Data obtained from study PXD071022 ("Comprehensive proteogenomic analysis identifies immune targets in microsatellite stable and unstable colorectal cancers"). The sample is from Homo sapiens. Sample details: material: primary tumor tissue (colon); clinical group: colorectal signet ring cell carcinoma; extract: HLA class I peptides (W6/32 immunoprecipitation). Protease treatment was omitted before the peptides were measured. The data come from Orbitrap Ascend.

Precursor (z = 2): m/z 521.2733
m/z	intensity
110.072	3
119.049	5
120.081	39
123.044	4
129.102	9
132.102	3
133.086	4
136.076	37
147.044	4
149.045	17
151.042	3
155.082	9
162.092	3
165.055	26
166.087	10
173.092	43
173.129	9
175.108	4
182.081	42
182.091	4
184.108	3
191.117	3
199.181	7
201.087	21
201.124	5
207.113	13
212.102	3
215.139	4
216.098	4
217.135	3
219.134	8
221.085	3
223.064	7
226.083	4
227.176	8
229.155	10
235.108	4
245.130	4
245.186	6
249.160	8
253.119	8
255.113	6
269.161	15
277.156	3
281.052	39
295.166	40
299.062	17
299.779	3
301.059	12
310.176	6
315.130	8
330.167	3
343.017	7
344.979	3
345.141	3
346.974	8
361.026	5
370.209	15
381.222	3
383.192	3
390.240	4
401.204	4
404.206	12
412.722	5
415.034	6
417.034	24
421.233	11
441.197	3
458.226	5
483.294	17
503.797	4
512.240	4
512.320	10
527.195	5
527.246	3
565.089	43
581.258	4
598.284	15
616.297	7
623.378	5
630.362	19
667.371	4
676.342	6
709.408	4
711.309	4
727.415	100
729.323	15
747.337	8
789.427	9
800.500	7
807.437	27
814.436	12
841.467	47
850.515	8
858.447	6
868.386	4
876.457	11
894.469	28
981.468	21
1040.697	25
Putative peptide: AENPFLTHL
Confidence: 99%
Mods: none | Theoretical neutral mass: 1040.5291 Da | Matched intensity: 26% | Bonds covered: 7 of 8 | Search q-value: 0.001 | Protein: Protein kinase C delta type (PRKCD, Q05655) | Protein positions: 405-413 | Species: Homo sapiens | Residues the ladder does not order: A1-E2
Peak identities: [(110.072, "H immonium"), (120.081, "F immonium"), (132.102, "y1"), (173.092, "a2"), (201.087, "b2"), (269.161, "y2"), (315.130, "b3"), (370.209, "y3"), (412.722, "y7-NH3 2+"), (421.233, "y7 2+"), (483.294, "y4"), (630.362, "y5"), (709.408, "y6-H2O"), (727.415, "y6")]
Probably mixed in: QSEIASMLY [z=2] - y1 182.081, b2 216.098, y2 295.166, b3 345.141, b4 458.226, b6 616.297, b7 747.337